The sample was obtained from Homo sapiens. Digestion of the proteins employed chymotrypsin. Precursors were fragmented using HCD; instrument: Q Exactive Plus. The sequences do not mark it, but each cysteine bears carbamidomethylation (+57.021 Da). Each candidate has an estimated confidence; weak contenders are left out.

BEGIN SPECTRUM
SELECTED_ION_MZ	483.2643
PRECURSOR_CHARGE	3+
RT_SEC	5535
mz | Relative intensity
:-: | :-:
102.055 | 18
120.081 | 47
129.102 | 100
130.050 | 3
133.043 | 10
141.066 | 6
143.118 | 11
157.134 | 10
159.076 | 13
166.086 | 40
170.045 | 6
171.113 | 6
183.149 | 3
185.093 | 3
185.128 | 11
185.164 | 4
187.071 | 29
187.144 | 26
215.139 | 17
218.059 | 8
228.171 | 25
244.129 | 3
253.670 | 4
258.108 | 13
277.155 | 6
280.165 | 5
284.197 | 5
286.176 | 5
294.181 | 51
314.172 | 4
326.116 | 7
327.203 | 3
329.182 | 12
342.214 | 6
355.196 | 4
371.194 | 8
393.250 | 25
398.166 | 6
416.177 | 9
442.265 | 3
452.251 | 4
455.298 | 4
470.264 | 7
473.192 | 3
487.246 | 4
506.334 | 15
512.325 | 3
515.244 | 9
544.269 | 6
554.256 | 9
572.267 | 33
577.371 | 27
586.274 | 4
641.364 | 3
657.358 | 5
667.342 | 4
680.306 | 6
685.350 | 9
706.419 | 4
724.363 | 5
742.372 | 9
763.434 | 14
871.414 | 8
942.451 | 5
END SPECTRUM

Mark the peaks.
y1 166.086 | y2 294.181 | y3 393.250 | y4 506.334 | y4++ 253.670 | y5 577.371 | y6 706.419 | y7 763.434 | b4 416.177 | b5 515.244 | b6 572.267 | b7 685.350 | b8 742.372 | b9 871.414 | b10 942.451 | y2-NH3 277.155 | b4-H2O 398.166 | b6-H2O 554.256 | b7-H2O 667.342 | b8-H2O 724.363 | a6 544.269 | a7 657.358 | int GL-CO 143.118 | int AL-CO 157.134 | int GE-CO 159.076 | int GL 171.113 | int AL 185.128 | int GE 187.071 | int VK 228.171 | int DK 244.129 | int GEA 258.108 | int ALV 284.197 | int EAL 314.172 | int GVGL 327.203 | int KGVG 342.214 | int LGEA 371.194 | imm(E) 102.055 | imm(F) 120.081

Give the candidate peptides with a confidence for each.
DDKGVGLGEALVKF
Estimated probability: 99%

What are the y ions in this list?
y1, y2, y3, y4, y5, y6 and y7.

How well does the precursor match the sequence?
The theoretical value, m/z 483.2646, yields a relative error of -0.5 ppm.

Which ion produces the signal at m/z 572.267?
For m/z 572.267, the assignment is b6: the first 6 residues (DDKGVG), charge 1+.

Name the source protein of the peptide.
RNA-binding protein 12B (RBM12B, Q8IXT5), residues 435 to 448.